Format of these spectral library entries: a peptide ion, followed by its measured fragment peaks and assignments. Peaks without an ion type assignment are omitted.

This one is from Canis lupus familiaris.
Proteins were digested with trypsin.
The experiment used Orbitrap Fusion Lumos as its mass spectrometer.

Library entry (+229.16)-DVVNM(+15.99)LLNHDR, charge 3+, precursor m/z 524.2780
110.071	14	Imm-H
175.118	47	y1
230.169	24	cleaved tag
252.109	9	int NH
290.145	13	y2
319.156	8	y5-NH3 2+
345.197	26	b1
416.270	14	a2
427.205	16	y3
444.266	68	b2
541.247	73	y4
543.335	66	b3
637.305	18	y5-NH3
654.333	73	y5
657.376	100	b4
740.414	24	b5-CH4SO
767.415	19	y6
804.414	29	b5
850.449	13	y7-CH4SO
853.497	10	b6-CH4SO
Probability: 0.99

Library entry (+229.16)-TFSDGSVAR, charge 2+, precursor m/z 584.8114
158.093	18	y1-NH3
175.119	43	y1
229.129	15	y2-NH3
230.170	81	cleaved tag
303.223	15	a1
331.218	25	b1
489.278	100	y5
575.807	16	prec-H2O 2+
680.348	59	b4
737.369	20	b5
796.406	20	a6
806.388	24	b6-H2O
824.402	61	b6
838.407	23	y8
895.475	12	a7
923.468	17	b7
Probability: 0.99

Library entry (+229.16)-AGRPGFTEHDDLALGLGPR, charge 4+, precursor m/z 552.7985
110.071	9	Imm-H
175.119	2	y1
230.170	5	cleaved tag
255.145	6	y2-NH3
312.167	8	y3-NH3
329.193	5	y3
442.277	4	y4
499.299	28	y5
514.281	2	b8-H2O 2+
514.330	2	b3
532.938	3	b13 3+
612.384	16	y6
683.421	14	y7
763.388	4	b12 2+
796.510	3	y8
911.528	2	y9
1017.568	11	a8
1026.557	2	y10
1045.563	35	b8
1182.625	8	b9
1297.650	29	b10
1394.667	8	b11-H2O
1412.676	100	b11
1596.801	2	b13
Probability: 0.99

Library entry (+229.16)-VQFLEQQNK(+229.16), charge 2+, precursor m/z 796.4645
230.171	100	cleaved tag
301.244	26	a1
329.239	29	b1
376.276	21	y1
429.303	6	a2
457.298	38	b2
490.320	17	y2
576.371	13	a3
601.354	5	y3-NH3
604.367	29	b3
618.378	13	y3
689.456	6	a4
717.451	20	b4
729.411	8	y4-NH3
746.438	18	y4
787.461	3	prec-H2O 2+
787.951	16	prec-NH3 2+
818.498	4	a5
846.493	28	b5
875.479	20	y5
974.551	16	b6
988.563	12	y6
1102.610	10	b7
1135.631	16	y7
1216.644	5	b8
1246.666	7	y8-NH3
1263.691	18	y8
Probability: 0.99